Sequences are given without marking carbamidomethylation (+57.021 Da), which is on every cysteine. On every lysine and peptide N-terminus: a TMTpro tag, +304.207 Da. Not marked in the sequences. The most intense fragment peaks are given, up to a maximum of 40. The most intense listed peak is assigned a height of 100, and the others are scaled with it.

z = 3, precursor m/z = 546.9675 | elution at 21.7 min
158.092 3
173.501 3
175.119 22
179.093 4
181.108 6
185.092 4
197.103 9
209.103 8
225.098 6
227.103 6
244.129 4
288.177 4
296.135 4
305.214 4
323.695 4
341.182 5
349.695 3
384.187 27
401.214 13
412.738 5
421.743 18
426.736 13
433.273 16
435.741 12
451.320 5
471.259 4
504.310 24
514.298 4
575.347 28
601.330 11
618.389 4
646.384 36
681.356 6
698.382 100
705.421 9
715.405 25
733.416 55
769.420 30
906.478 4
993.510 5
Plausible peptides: {"QAAASHAPSLPER": "99%"}
Formula: C64[13C]7H116N20[15N]2O22
Calculated mass: 1637.8810 Da
Mass error: -0.2 ppm
Intensity explained: 92%
Protein: Ankyrin-3 (Ank3, O70511)
Organism: Rattus norvegicus
Measured neutral mass: 1637.881 Da
Order taken from the database: P11-E12
Explained peaks: {"y(6)": 698.382, "b(5)": 733.416, "b(4)": 646.384, "y(7)": 769.420, "b(3)": 575.347, "y(3)-NH3": 384.187, "b(5)-H2O": 715.405, "b(2)": 504.310, "y(1)": 175.119, "b(1)": 433.273, "y(3)": 401.214, "b(6)-H2O++": 426.736, "b(6)++": 435.741, "y(5)": 601.330, "internal-SH-CO": 197.103, "a(5)": 705.421, "internal-HA": 209.103, "internal-PE": 227.103, "internal-SH": 225.098, "y(6)-NH3": 681.356, "internal-HA-CO": 181.108, "y(9)": 993.510, "y(6)-NH3++": 341.182, "tag ion": 305.214, "internal-ASH": 296.135, "b(7)++": 471.259, "y(4)": 514.298, "y(8)": 906.478, "a(4)": 618.389, "internal-PS": 185.092, "y(1)-NH3": 158.092, "y(6)++": 349.695}

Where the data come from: Organism of origin: Rattus norvegicus. Conditions of this sample: material: whole brain. The protein sample was treated with trypsin for digestion. Measured on Orbitrap Fusion (HCD).